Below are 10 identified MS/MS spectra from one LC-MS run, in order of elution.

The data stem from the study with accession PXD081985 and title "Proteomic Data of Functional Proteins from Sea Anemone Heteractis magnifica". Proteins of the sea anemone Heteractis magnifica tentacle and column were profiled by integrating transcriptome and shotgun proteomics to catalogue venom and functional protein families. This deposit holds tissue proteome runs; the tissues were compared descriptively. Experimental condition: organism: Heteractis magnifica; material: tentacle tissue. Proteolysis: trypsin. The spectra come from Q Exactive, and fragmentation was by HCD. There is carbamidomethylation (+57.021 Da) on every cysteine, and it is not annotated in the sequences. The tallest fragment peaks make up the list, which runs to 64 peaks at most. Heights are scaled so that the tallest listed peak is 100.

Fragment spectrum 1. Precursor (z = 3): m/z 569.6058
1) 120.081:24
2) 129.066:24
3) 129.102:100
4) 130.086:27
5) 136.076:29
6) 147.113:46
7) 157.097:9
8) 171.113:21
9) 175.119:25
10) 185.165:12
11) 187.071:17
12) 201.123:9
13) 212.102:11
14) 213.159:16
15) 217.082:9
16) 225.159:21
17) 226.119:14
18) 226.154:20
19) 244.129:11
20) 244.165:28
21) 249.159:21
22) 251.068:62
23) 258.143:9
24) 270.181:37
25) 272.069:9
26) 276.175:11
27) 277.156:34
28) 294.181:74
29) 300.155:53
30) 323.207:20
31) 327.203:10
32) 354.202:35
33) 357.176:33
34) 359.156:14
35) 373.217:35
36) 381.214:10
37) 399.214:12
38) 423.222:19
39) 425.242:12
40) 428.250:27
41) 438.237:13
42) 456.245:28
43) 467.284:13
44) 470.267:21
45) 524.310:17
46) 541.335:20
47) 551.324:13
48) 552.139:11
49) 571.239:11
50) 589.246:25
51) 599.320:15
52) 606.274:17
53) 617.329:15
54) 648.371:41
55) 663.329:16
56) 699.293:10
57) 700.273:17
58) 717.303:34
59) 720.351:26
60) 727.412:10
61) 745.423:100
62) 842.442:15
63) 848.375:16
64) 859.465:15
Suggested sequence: KDDTEQMNPPKFEK
Confidence: very strong
Could also be: none found
Modifications: none; Precursor error: -1.5 ppm
Peak annotations:
129.102,y1-H2O
745.423,y6
147.113,y1
648.371,y5
373.217,y6++
717.303,b6
130.086,y1-NH3
589.246,b5
120.081,imm F
323.207,PPK internal
423.222,y3
700.273,b6-NH3
859.465,y7
842.442,y7-NH3
599.320,PPKFE internal
359.156,b3
226.119,b2-H2O
551.324,y4
571.239,b5-H2O
244.129,b2
727.412,y6-H2O
699.293,b6-H2O
258.143,y2-H2O

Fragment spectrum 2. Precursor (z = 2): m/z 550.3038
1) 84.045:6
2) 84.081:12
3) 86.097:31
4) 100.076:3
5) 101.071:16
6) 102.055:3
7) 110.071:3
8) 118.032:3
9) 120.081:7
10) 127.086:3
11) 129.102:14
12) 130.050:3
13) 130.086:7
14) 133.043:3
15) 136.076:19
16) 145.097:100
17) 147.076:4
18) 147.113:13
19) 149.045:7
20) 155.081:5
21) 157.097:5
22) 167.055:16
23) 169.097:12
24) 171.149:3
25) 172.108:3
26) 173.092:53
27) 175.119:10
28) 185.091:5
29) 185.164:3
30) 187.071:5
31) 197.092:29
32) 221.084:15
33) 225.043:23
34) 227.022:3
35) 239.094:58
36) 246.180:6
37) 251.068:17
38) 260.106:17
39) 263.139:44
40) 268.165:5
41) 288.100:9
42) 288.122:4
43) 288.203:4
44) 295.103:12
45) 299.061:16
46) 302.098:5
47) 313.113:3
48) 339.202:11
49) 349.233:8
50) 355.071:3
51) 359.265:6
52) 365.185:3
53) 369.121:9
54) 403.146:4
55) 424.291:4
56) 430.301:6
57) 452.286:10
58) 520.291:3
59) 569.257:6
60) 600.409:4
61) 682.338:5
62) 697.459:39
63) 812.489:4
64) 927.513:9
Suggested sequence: TADDPGLALVK
Confidence: very strong
Could also be: none found
Modifications: none; Precursor error: +0.9 ppm
Peak annotations:
145.097,a2
173.092,b2
697.459,y7
86.097,imm L/I
129.102,y1-H2O
147.113,y1
84.081,imm K-NH3
339.202,PGLA internal
452.286,PGLAL internal
927.513,y9
349.233,y7++
130.086,y1-NH3
359.265,y3
430.301,y4
246.180,y2
155.081,b2-H2O
268.165,PGL internal
302.098,ADD internal
812.489,y8
403.146,b4
600.409,y6
288.122,b3

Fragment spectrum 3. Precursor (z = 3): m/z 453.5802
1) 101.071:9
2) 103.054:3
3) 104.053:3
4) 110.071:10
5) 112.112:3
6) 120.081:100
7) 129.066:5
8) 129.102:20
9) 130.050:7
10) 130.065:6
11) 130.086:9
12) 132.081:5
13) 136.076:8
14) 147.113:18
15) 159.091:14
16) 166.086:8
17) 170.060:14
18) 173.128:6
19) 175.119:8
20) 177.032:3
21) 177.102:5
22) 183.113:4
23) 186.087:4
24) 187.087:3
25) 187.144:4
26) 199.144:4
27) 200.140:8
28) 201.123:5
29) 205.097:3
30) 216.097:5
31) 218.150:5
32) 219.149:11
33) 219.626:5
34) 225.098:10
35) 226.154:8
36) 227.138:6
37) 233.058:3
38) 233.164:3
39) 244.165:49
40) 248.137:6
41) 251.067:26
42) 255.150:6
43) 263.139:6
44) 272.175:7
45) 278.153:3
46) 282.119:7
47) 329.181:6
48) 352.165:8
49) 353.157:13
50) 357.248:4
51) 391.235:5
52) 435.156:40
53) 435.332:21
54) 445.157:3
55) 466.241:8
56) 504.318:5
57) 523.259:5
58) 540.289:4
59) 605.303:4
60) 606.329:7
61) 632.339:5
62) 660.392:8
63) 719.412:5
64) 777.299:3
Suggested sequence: SHGALGQGFFIPK
Confidence: very strong
Could also be: none found
Modifications: none; Precursor error: +3.3 ppm
Peak annotations:
120.081,imm F
244.165,y2
129.102,y1-H2O
147.113,y1
353.157,b4
225.098,b2
110.071,imm H
101.071,imm Q
130.086,y1-NH3
466.241,b5
226.154,y2-H2O
352.165,GFF internal
282.119,b3
227.138,y2-NH3
523.259,b6
504.318,y4
357.248,y3

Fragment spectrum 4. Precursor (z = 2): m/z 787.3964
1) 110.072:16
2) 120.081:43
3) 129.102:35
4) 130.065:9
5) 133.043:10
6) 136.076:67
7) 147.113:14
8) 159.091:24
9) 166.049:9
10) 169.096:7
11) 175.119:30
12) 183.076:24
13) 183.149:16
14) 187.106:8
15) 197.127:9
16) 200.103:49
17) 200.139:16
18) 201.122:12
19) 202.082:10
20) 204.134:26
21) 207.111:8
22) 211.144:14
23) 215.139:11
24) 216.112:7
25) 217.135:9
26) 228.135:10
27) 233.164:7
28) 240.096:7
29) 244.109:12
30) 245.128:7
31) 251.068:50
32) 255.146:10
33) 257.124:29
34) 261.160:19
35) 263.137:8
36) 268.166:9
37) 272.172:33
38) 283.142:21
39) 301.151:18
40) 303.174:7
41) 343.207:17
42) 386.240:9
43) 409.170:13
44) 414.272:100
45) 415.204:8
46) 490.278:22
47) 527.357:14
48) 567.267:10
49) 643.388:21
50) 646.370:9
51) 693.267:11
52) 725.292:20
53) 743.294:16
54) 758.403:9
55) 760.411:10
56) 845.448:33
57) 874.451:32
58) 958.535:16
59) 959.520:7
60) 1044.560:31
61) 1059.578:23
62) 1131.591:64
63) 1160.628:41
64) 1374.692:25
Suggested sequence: AQGWSGINNGVFAPR
Confidence: very strong
Could also be: none found
Modifications: none; Precursor error: -0.9 ppm
Peak annotations:
1131.591,y11
200.103,b2
120.081,imm F
272.172,y2
874.451,y8
1044.560,y10
175.119,y1
257.124,b3
1374.692,y13
183.076,b2-NH3
159.091,imm W
490.278,y4
343.207,y3
255.146,y2-NH3
760.411,y7
646.370,y6
240.096,b3-NH3

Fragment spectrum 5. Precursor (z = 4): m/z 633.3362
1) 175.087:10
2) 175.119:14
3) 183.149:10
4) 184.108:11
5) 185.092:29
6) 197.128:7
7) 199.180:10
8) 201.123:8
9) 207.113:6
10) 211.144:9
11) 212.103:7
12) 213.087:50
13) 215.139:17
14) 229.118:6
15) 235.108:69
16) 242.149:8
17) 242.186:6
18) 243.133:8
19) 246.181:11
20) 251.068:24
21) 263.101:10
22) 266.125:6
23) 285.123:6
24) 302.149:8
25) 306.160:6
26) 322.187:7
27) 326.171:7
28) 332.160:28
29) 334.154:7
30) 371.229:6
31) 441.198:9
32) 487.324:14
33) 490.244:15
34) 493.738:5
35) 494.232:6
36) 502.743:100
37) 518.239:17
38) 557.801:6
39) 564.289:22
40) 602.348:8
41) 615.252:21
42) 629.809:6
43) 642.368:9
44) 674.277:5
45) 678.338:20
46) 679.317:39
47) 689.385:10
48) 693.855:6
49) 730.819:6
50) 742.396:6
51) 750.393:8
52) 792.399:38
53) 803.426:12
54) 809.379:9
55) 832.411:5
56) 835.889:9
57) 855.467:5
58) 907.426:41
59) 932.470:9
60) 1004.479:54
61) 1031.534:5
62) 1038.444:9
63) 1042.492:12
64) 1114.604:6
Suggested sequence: IKELEELLHQHEVENSDLQVK
Confidence: strong
Could also be: none found
Modifications: none; Precursor error: +3.2 ppm
Peak annotations:
487.324,y4
803.426,y7
246.181,y2
689.385,y6
932.470,y8
750.393,b12++
602.348,y5
371.229,b3
242.186,b2
742.396,b6
1031.534,y9

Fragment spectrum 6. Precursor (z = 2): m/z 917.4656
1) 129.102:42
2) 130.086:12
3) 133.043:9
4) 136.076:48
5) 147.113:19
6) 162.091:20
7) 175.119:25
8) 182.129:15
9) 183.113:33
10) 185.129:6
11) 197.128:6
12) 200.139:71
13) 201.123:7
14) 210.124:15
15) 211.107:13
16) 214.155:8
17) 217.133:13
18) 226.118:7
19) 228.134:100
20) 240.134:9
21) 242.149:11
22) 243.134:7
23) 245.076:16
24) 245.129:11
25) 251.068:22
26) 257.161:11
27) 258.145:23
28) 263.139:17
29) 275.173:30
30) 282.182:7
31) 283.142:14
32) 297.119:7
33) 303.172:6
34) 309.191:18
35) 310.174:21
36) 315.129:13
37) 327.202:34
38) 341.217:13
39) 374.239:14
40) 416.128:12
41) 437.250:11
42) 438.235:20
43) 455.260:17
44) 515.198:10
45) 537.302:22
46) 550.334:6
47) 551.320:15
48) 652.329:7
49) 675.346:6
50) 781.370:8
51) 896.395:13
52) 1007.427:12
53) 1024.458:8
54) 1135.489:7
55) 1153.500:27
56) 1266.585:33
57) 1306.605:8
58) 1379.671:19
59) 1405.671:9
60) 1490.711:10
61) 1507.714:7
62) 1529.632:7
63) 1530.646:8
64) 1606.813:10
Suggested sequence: QVVQILEQDEDYVQK
Confidence: very strong
Could also be: none found
Modifications: none; Precursor error: +0.6 ppm
Peak annotations:
228.134,b2
200.139,a2
136.076,imm Y
129.102,y1-H2O
327.202,b3
1266.585,y10
275.173,y2
1153.500,y9
258.145,y2-NH3
537.302,y4
310.174,b3-NH3
438.235,b4-NH3
1379.671,y11
147.113,y1
309.191,b3-H2O
455.260,b4
263.139,YV internal
245.076,DE internal
551.320,b5-NH3
210.124,b2-H2O
374.239,y3
341.217,VQI internal
211.107,b2-NH3
896.395,y7
1007.427,y8-NH3
130.086,y1-NH3
242.149,QI internal
257.161,y2-H2O
437.250,b4-H2O
1490.711,y12-NH3
214.155,QI-CO internal
1024.458,y8
781.370,y6
652.329,y5
1135.489,y9-H2O
243.134,LE internal
1507.714,y12
550.334,b5-H2O

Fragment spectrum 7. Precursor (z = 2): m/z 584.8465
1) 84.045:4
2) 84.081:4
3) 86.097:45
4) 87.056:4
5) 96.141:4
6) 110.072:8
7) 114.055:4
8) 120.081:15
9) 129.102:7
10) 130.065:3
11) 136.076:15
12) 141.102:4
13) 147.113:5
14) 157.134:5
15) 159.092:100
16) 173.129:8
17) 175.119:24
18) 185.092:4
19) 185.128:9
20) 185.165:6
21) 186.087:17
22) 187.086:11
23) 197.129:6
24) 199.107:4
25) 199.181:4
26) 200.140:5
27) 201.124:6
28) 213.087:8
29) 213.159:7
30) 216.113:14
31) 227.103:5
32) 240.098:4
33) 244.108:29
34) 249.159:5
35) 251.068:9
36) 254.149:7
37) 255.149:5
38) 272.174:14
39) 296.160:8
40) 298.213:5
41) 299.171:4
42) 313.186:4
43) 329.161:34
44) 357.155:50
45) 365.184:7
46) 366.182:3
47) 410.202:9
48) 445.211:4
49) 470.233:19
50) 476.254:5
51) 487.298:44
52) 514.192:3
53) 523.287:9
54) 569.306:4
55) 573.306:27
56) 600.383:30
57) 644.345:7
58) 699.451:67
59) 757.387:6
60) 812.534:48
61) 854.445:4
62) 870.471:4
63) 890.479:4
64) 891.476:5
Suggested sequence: (ac)-AGWIVIPSKR
Confidence: very strong
Could also be: none found
Modifications: acetylation on the N-terminus; Precursor error: +1.7 ppm
Peak annotations:
159.092,imm W
699.451,y6
357.155,b3
812.534,y7
86.097,imm L/I
487.298,y4
329.161,a3
600.383,y5
244.108,GW internal
175.119,y1
216.113,GW-CO internal
213.159,IV internal
185.165,IV-CO internal
185.092,PS internal
84.081,imm K-NH3
313.186,PSK internal
114.055,b1
569.306,b5

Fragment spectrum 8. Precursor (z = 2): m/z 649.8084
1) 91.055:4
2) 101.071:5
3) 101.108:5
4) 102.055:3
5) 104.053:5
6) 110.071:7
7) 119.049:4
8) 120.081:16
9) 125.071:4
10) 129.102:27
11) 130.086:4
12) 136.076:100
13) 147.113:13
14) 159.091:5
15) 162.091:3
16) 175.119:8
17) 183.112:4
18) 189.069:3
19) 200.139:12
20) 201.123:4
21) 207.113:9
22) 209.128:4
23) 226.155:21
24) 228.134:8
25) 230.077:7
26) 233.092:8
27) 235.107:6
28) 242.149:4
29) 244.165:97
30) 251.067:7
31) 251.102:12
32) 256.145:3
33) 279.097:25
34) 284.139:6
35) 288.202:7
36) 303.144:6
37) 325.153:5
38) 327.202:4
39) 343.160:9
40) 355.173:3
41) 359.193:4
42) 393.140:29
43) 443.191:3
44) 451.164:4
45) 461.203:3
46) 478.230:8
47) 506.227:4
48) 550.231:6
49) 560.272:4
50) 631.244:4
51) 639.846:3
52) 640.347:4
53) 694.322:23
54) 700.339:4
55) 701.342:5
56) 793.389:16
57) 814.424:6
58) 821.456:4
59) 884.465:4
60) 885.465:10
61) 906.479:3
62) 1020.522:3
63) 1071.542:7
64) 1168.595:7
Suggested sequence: YDNLVGMFDPK
Confidence: very strong
Could also be: none found
Modifications: none; Precursor error: +0.7 ppm
Peak annotations:
136.076,imm Y
244.165,y2
393.140,b3
129.102,y1-H2O
279.097,b2
694.322,y6
226.155,y2-H2O
120.081,imm F
793.389,y7
147.113,y1
200.139,NL-CO internal
251.102,a2
343.160,DNL internal
228.134,NL internal
478.230,a4
230.077,DN internal
101.108,imm K
104.053,imm M
130.086,y1-NH3
506.227,b4
359.193,y3
451.164,GMFD internal
327.202,NLV internal
189.069,GM internal
906.479,y8
1020.522,y9

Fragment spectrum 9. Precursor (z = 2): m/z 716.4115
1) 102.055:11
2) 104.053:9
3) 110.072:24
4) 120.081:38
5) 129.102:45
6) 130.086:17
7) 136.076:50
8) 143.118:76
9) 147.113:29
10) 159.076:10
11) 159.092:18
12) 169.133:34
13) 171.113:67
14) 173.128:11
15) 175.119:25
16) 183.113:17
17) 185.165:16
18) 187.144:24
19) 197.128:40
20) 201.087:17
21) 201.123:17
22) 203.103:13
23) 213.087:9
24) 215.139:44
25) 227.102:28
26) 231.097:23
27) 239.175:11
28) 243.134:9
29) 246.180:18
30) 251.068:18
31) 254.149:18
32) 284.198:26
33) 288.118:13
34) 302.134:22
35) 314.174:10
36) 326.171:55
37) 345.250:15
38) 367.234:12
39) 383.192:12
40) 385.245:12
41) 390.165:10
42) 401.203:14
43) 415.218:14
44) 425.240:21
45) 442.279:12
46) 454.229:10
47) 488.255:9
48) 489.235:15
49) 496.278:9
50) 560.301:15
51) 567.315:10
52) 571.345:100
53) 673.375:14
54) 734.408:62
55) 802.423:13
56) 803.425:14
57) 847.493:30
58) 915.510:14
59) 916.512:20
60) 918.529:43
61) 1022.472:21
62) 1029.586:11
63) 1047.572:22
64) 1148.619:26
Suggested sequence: GILTEAIYPEVVK
Confidence: very strong
Could also be: none found
Modifications: none; Precursor error: +4.4 ppm
Peak annotations:
571.345,y5
143.118,a2
171.113,b2
734.408,y6
326.171,PEV internal
136.076,imm Y
129.102,y1-H2O
215.139,LT internal
918.529,y8
197.128,LT-H2O internal
847.493,y7
147.113,y1
227.102,PE internal
284.198,b3
1148.619,y10
187.144,LT-CO internal
231.097,TE internal
1047.572,y9
302.134,TEA internal
425.240,PEVV internal
246.180,y2
130.086,y1-NH3
201.087,EA internal
345.250,y3
489.235,YPEV internal
415.218,LTEA internal
203.103,TE-CO internal
367.234,b4-H2O
385.245,b4
102.055,imm E
314.174,EAI internal
390.165,YPE internal
567.315,b6-H2O
213.087,TE-H2O internal
496.278,b5-H2O

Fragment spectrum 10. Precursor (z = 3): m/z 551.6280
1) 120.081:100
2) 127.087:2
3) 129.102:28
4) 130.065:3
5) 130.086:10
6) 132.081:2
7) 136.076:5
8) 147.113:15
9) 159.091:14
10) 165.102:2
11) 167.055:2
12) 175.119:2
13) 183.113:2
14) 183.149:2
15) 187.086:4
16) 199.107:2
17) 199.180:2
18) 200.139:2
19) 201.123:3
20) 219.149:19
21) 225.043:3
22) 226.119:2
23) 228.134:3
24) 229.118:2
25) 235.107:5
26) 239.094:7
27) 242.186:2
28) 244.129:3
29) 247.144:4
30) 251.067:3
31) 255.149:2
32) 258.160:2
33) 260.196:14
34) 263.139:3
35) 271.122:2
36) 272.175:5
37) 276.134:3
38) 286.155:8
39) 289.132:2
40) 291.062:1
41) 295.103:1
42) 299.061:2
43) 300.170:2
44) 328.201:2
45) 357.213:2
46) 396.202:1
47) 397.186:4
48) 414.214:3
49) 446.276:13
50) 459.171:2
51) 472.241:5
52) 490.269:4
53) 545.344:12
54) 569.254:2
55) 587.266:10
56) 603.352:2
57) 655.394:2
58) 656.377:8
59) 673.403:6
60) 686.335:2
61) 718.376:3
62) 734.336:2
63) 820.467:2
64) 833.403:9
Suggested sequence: FVKDLDDFQVWLK
Confidence: very strong
Could also be: none found
Modifications: none; Precursor error: +0.7 ppm
Peak annotations:
120.081,imm F
129.102,y1-H2O
219.149,a2
147.113,y1
159.091,imm W
260.196,y2
446.276,y3
545.344,y4
130.086,y1-NH3
833.403,b7
286.155,VW internal
656.377,y5-NH3
673.403,y5
272.175,WL-CO internal
472.241,KDLD internal
247.144,b2
490.269,b4
228.134,QV internal
414.214,QVW internal
276.134,FQ internal
718.376,b6
244.129,KD internal
201.123,DL-CO internal
200.139,QV-CO internal
242.186,y2-H2O
603.352,b5
258.160,VW-CO internal
820.467,y6
357.213,KDL internal
229.118,DL internal
300.170,WL internal
459.171,DLDD internal